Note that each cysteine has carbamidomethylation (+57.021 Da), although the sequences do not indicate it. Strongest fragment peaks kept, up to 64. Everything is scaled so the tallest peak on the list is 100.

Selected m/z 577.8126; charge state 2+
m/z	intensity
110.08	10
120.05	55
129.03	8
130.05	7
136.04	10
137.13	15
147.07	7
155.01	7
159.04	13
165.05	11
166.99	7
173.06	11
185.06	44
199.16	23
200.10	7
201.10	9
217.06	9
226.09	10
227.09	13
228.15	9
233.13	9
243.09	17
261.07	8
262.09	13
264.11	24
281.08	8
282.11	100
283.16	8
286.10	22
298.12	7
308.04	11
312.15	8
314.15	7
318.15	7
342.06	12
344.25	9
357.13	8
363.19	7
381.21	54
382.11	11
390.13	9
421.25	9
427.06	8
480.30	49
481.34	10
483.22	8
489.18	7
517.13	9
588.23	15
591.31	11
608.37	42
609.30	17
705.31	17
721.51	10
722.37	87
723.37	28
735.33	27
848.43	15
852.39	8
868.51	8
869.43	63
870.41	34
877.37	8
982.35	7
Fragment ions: 120.05 [imm F] | 155.01 [b2-H2O] | 166.99 [y1-H2O] | 173.06 [b2] | 185.06 [y1] | 264.11 [y2-H2O] | 282.11 [y2] | 286.10 [b3] | 363.19 [y3-H2O] | 381.21 [y3] | 382.11 [y3 isotope] | 480.30 [y4] | 481.34 [y4 isotope] | 591.31 [y5-NH3] | 608.37 [y5] | 609.30 [y5 isotope] | 705.31 [y6-NH3] | 722.37 [y6] | 723.37 [y6 isotope] | 852.39 [y7-NH3] | 869.43 [y7] | 870.41 [y7 isotope]
Possible identities: {"GDIFNQVVPR(+10)": "confident"}
Molecular formula: C45[13C]6H81N11[15N]4O15; Share of listed intensity explained: 62%; Backbone bonds with an ion: 8 of 9; Species: Homo sapiens; Observed mass: 1153.611 Da

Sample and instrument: Taxon: Homo sapiens. Measured on Orbitrap Fusion. Fragment masses are of low resolution, good to about 0.5 m/z.